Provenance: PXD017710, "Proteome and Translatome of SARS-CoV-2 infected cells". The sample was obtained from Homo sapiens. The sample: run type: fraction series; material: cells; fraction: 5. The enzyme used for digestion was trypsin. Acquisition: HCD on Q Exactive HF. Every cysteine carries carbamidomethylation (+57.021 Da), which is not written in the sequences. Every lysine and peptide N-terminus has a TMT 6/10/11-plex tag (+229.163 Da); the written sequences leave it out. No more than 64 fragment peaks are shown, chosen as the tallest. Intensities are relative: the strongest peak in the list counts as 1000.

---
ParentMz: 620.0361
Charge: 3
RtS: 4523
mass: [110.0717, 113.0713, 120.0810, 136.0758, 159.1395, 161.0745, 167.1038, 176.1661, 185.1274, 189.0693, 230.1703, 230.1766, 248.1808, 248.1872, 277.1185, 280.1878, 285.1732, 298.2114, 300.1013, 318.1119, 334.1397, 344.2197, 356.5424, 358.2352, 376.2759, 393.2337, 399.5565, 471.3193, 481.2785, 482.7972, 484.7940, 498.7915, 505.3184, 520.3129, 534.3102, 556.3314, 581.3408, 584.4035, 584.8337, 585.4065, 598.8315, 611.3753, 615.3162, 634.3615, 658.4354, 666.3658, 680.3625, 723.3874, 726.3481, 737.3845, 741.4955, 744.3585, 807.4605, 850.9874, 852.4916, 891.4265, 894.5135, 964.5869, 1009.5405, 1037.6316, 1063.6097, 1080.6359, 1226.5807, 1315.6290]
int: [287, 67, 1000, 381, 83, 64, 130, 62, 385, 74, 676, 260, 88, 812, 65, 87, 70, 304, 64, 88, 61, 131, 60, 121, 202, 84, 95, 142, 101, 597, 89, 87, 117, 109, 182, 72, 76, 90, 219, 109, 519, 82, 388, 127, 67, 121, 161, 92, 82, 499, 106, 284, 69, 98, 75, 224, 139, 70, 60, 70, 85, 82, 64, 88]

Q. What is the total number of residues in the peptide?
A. A total of 9 residues.

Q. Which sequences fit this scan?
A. YKVDFIEEK - 99%

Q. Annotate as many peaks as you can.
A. imm F 120.0810, imm Y 136.0758, tag ion 230.1703, y1 376.2759, b1 393.2337, b4++ 482.7972, y2 505.3184, b5++ 556.3314, y3 634.3615, y5 894.5135, b4 964.5869, y6 1009.5405

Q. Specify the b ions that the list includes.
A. b1, b4 and b5.

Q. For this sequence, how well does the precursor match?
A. Theoretical m/z = 620.0358, thus error = +0.4 ppm.

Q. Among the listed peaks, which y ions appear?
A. y1, y2, y3, y5 and y6.

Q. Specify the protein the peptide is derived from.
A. Large ribosomal subunit protein mL39 (MRPL39, Q9NYK5), residues 235 to 243.